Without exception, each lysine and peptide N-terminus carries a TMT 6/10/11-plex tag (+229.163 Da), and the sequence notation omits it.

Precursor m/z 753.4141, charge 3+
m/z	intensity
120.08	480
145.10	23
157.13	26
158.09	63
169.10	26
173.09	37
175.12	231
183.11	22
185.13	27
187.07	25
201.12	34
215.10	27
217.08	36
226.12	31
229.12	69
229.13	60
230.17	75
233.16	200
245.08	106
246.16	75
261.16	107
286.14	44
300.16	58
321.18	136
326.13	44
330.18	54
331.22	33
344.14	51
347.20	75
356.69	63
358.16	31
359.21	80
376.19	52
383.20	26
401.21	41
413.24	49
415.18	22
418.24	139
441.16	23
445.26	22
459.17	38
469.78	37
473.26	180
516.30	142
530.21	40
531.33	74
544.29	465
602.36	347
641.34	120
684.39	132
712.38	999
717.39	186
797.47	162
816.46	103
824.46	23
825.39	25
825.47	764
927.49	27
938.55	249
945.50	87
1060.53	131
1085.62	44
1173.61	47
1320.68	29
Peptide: ENAPAIIFIDEVDAIATAR
ID confidence: 99%
Alternative assignments: none
PTMs: only the fixed ones | Monoisotopic mass: 2257.2157 Da | Precursor error: +2.1 ppm | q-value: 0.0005 | Precursor neutral mass: 2257.220 Da
Marked peaks: 120.08 imm(F) | 145.10 internal-AT-CO | 157.13 internal-AI-CO | 158.09 y1-NH3 | 169.10 internal-AP | 173.09 internal-AT | 175.12 y1 | 185.13 internal-AI | 187.07 internal-DA | 201.12 internal-ID-CO | 215.10 internal-VD | 217.08 internal-DE-CO | 229.12 internal-ID | 229.13 y2-NH3 | 230.17 intact tag | 233.16 internal-IF-CO | 245.08 internal-DE | 246.16 y2 | 261.16 internal-IF | 286.14 internal-VDA | 300.16 internal-DAI | 326.13 internal-DEV-H2O | 330.18 y3-NH3 | 331.22 a1 | 344.14 internal-DEV | 347.20 y3 | 358.16 internal-IDE | 359.21 b1 | 376.19 internal-FID | 401.21 y4-NH3 | 415.18 internal-EVDA | 418.24 y4 | 445.26 a2 | 459.17 internal-DEVD | 473.26 b2 | 516.30 a3 | 531.33 y5 | 544.29 b3 | 602.36 y6 | 641.34 b4 | 684.39 a5 | 712.38 b5 | 717.39 y7 | 797.47 a6 | 816.46 y8 | 825.47 b6 | 927.49 y9-H2O | 938.55 b7 | 945.50 y9 | 1060.53 y10 | 1085.62 b8 | 1173.61 y11 | 1320.68 y12

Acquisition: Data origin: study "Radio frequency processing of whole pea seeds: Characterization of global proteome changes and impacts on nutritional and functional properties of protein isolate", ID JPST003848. The specimen is from Lathyrus oleraceus subsp. oleraceus. Peptides were generated by digestion with trypsin. Fragment spectra were generated by HCD and measured on Q Exactive.